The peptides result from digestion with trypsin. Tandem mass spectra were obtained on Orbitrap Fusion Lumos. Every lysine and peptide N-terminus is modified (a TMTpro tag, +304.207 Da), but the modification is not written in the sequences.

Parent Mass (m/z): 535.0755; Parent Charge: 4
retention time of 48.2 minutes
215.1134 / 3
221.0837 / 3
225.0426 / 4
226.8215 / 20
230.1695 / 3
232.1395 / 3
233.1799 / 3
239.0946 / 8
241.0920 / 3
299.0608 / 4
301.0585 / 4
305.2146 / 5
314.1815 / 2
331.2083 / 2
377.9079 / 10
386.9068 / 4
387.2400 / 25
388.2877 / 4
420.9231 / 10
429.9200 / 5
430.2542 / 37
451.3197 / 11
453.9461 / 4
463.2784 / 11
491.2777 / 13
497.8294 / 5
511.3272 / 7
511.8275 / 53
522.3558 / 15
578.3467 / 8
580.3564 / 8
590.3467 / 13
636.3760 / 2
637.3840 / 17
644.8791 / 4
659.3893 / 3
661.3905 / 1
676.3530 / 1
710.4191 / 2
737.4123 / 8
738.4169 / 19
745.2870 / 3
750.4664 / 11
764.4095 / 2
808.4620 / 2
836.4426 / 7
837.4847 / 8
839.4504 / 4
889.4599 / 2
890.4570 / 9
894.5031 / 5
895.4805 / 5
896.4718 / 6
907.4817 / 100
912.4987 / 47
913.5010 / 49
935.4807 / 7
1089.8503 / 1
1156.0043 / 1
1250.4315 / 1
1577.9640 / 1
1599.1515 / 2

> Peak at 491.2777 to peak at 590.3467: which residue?
That is a gap of 99.0690, so it matches valine (V) (residue mass 99.0684).

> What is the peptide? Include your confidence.
EGVKHEVLN[+0.9840]AK (0.99)

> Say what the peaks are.
305.21 -> cleaved tag, 387.24 -> b5³⁺, 430.25 -> b6³⁺, 451.32 -> y1, 463.28 -> b7³⁺, 491.28 -> b2, 511.83 -> b4²⁺, 522.36 -> y2, 580.36 -> b5²⁺, 590.35 -> b3, 637.38 -> y3, 644.88 -> b6²⁺, 750.47 -> y4, 808.46 -> b9²⁺

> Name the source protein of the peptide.
Protein translocase subunit SecA (secA, Q6MR29), residues 454 to 464.

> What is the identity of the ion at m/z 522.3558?
The m/z 522.3558 peak is y2, meaning the last 2 residues (AK), charge 1+.

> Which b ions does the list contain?
b2, b3, b4, b5, b6, b7 and b9.

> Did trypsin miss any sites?
The peptide has 1, after K4.